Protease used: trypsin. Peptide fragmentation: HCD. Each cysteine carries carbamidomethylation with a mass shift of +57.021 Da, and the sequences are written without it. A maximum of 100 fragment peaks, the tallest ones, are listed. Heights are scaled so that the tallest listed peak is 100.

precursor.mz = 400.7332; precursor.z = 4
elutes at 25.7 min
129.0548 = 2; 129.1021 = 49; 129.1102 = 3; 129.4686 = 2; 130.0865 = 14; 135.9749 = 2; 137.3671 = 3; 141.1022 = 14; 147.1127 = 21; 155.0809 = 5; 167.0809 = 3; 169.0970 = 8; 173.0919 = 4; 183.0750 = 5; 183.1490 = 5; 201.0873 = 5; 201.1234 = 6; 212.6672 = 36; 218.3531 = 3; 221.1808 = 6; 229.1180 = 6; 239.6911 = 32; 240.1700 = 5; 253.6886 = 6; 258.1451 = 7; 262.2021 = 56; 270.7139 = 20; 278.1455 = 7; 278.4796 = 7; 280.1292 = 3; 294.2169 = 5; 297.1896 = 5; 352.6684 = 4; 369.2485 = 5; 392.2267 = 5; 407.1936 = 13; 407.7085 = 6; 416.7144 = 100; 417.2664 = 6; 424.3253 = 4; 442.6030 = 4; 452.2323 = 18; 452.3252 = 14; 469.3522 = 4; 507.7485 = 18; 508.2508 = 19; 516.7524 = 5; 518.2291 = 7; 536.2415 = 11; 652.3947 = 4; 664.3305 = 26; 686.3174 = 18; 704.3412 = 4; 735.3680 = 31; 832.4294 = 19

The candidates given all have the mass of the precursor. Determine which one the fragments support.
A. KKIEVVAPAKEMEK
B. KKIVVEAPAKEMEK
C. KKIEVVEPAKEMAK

Best fit: B
Looking at matched b and y ions, we get 10 for A, 12 for B and 3 for C.

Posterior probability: 99%
Fragment annotation: b(2)++ = 129.1021; y(1)-NH3 = 130.0865; internal AP-CO = 141.1022; y(1) = 147.1127; internal AP = 169.0970; internal EA-CO = 173.0919; internal EA-H2O = 183.0750; internal EA = 201.0873; internal VE-CO = 201.1234; internal VE = 229.1180; b(2)-NH3 = 240.1700; y(2)-H2O = 258.1451; y(7)+++ = 278.1455; y(7)+++ 13C = 278.4796; internal PAK = 297.1896; y(3) = 407.1936; y(7)-H2O++ = 407.7085; y(7)++ = 416.7144; y(8)++ = 452.2323; b(4)-NH3 = 452.3252; b(4) = 469.3522; y(9)-H2O++ = 507.7485; y(9)-H2O++ 13C = 508.2508; y(9)++ = 516.7524; y(4)-H2O = 518.2291; y(4) = 536.2415; y(5) = 664.3305; internal PAKEME = 686.3174; y(6) = 735.3680; y(7) = 832.4294